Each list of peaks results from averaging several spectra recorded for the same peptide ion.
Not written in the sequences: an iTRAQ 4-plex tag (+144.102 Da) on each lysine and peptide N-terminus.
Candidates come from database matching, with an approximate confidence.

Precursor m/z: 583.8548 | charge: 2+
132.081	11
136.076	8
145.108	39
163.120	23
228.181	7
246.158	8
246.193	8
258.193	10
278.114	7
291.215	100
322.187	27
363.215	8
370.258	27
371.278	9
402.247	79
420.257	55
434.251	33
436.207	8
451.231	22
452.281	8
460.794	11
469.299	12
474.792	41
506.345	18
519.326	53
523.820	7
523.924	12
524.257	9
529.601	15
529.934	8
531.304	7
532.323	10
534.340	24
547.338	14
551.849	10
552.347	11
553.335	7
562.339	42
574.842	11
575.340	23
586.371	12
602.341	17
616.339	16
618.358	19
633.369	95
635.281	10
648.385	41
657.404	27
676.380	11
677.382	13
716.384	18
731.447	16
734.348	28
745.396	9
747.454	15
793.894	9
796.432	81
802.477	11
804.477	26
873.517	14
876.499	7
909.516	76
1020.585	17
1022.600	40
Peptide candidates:
* ILYNVEK, 0.99
Elemental formula: C49[13C]6H91N11[15N]2O14
Monoisotopic mass: 1165.6950 Da
Cleavages seen: 6 of 6
Order not fixed by the main ion series: none
Fragment annotation: y1 at 291.215, y4 at 633.369, y5 at 796.432, y2-H2O at 402.247, y6 at 909.516, y2 at 420.257, y3 at 519.326, b4 at 648.385, cleaved tag at 145.108, b3 at 534.340, prec-NH3(2+) at 575.340, a3 at 506.345, y4-NH3 at 616.339, b5 at 747.454, b1 at 258.193, b2 at 371.278, immonium Y at 136.076, b6 at 876.499, int YN at 278.114

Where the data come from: Organism of origin: Plasmodium falciparum. Acquired with HCD fragmentation.